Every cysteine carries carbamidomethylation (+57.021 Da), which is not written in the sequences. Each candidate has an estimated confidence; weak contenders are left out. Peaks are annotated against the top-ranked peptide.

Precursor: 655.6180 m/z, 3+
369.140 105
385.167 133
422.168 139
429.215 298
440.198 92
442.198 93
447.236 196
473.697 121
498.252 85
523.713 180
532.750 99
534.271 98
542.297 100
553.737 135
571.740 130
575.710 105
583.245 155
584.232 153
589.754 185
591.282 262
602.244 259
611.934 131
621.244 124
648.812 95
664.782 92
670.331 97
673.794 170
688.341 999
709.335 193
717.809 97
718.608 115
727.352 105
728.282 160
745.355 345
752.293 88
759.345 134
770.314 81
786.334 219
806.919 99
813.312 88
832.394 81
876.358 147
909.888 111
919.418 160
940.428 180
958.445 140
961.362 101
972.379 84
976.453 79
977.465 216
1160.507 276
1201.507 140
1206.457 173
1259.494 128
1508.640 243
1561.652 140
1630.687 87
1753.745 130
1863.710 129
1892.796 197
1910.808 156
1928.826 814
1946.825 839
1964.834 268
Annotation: 447.236: y4, 534.271: y5 +S, 591.282: y6 +G, 688.341: y7 +P, 745.355: y8 +G, 832.394: y9 +S, 919.418: y10 +S, 976.453: y11 +G, 602.244: b7, 429.215: y4-H2O, 670.331: y7-H2O, 727.352: y8-H2O, 958.445: y11-H2O, 1160.507: y13-NH3, 673.794: y14-NH3 2+, 1561.652: y17-NH3, 369.140: b4-H2O, 584.232: b7-H2O, 770.314: b8-H2O, 972.379: b10-NH3, 1259.494: b14-H2O, 1964.834: parent
Proposed peptide: N[Deamidated]PSSAGSWNSGSSGPGSTGNR
Assignment confidence: 75%
Close rivals: NPSSAGSWN[Deamidated]SGSSGPGSTGNR (confidence 5%)
Positional isomers that this scan does not fully resolve.

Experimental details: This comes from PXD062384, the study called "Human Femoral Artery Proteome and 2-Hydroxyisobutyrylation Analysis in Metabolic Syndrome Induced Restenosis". The sample derives from Homo sapiens. Tissue ground in liquid nitrogen, lysed in Triton X-100 buffer with protease inhibitors, acetone precipitated, trypsin digested, reduced and alkylated, desalted on Strata X SPE; Khib peptide enrichment for the modification analysis; timsTOF Pro LC-MS/MS. Enzyme used for proteolysis: trypsin. Instrument = timsTOF Pro. The software merged each recognised isotope cluster into one peak at charge 1.